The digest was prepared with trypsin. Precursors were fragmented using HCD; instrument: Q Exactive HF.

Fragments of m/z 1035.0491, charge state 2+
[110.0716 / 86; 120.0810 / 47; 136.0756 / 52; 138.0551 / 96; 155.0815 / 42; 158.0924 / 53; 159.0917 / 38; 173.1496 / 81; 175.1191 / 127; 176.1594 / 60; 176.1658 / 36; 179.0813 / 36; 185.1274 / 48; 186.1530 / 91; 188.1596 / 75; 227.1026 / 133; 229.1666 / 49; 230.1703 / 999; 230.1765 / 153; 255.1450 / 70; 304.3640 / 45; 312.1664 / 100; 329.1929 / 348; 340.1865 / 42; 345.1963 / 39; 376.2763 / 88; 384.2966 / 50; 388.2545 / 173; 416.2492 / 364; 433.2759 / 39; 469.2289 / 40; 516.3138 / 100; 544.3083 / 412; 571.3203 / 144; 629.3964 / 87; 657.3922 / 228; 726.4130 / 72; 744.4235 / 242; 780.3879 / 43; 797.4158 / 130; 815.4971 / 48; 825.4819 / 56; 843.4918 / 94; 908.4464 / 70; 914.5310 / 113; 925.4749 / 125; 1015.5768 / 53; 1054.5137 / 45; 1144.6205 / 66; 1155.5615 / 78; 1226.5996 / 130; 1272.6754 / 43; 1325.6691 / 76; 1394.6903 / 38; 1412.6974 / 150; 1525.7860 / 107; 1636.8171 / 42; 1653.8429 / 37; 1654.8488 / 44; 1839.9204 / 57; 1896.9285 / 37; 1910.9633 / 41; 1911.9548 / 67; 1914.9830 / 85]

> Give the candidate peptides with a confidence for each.
[TMT6plex]-WQLSVATEQPELEGPR (very high, 99%)

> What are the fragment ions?
y1: 175.1191
y3: 329.1929
y5: 571.3203
y7: 797.4158
y8: 925.4749
y9: 1054.5137
y10: 1155.5615
y11: 1226.5996
y12: 1325.6691
y13: 1412.6974
y14: 1525.7860
y15: 1653.8429
b1: 416.2492
b2: 544.3083
b3: 657.3922
b4: 744.4235
b5: 843.4918
b6: 914.5310
b7: 1015.5768
b8: 1144.6205
b9: 1272.6754
y1-NH3: 158.0924
y2-NH3: 255.1450
y3-NH3: 312.1664
y7-NH3: 780.3879
y8-NH3: 908.4464
y13-H2O: 1394.6903
y15-NH3: 1636.8171
b4-H2O: 726.4130
b5-H2O: 825.4819
a1: 388.2545
a2: 516.3138
a3: 629.3964
a5: 815.4971
GP internal: 155.0815
PE internal: 227.1026
PEL internal: 340.1865
PELE internal: 469.2289
W immonium: 159.0917
tag ion: 230.1703
y15 iso1: 1654.8488

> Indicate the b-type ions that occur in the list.
b1, b2, b3, b4, b5, b6, b7, b8 and b9.

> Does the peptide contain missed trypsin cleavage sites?
Zero.